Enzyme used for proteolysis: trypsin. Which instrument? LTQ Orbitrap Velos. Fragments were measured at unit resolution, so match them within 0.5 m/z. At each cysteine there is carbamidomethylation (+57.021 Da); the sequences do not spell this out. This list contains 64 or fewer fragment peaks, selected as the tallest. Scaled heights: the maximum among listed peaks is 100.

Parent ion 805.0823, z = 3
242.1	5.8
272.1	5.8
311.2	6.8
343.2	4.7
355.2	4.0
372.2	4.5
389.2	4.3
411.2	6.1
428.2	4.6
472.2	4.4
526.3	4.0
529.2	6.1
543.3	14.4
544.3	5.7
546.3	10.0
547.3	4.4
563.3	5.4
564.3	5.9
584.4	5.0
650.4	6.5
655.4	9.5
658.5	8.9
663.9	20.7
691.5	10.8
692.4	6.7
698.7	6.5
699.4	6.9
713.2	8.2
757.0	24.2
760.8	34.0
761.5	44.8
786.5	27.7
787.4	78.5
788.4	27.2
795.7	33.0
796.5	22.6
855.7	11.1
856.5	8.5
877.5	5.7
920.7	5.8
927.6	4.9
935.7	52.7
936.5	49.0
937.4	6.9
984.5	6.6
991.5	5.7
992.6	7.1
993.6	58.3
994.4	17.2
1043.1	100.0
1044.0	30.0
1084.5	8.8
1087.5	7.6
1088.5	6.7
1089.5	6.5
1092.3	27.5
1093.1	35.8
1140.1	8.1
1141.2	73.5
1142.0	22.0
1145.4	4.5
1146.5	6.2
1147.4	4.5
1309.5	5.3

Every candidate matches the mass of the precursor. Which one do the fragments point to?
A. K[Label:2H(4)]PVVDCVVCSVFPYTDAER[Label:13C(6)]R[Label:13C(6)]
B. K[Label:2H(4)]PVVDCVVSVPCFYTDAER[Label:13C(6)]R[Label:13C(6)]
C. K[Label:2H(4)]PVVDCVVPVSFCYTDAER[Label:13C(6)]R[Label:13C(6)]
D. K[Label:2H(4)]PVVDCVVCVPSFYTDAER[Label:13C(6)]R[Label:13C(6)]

(B)
Matches (b and y ions) = 13 for A, 16 for B, 13 for C and 13 for D.

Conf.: almost certain
Identified fragments: 311.2 b3-H2O; 343.2 y2; 411.2 b4-NH3; 428.2 b4; 472.2 y3; 543.3 y4 or b5; 658.5 y5; 663.9 y10²⁺ or b12-H2O²⁺; 713.2 y11²⁺; 757.0 y12²⁺; 761.5 y19³⁺; 855.7 y14²⁺; 935.7 y15²⁺ or b16²⁺; 984.5 y16-H2O²⁺; 993.6 y16²⁺; 1043.1 y17²⁺; 1087.5 b10; 1141.2 y19²⁺